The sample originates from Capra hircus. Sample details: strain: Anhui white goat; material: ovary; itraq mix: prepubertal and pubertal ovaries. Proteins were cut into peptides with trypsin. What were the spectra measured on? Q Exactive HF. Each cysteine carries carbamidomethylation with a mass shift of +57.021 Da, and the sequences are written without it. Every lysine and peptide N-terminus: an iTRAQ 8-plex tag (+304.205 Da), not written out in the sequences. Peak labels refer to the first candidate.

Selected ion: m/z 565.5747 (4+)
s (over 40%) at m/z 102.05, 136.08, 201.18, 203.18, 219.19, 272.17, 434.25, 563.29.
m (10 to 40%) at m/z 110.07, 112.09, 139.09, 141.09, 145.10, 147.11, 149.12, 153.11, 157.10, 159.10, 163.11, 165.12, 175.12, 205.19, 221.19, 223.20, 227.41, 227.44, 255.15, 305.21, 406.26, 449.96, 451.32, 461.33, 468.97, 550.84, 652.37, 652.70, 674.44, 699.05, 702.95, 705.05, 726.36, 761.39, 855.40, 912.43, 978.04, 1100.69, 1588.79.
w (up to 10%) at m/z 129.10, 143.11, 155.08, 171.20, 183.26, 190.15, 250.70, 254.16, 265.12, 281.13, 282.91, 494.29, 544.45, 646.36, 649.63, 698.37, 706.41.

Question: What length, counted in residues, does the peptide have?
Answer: The peptide has 11 residues.

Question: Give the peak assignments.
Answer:
175.12	y1
272.17	y2
674.44	y6^2
449.96	y6^3
702.95	y7^2
468.97	y7^3
434.25	b1
563.29	b2
726.36	b3
855.40	b4
912.43	b5
254.16	y2-H2O
255.15	y2-NH3
406.26	a1
698.37	a3
102.05	imm. E
112.09	imm. R-NH3
136.08	imm. Y
305.21	whole tag

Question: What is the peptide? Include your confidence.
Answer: EEYEGPNKKPR
Estimated confidence: 99%

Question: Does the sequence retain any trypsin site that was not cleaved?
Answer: Missed cleavage count: 1; located after K8.

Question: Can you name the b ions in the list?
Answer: b1, b2, b3, b4 and b5.

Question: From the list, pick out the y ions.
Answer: y1, y2, y6 and y7.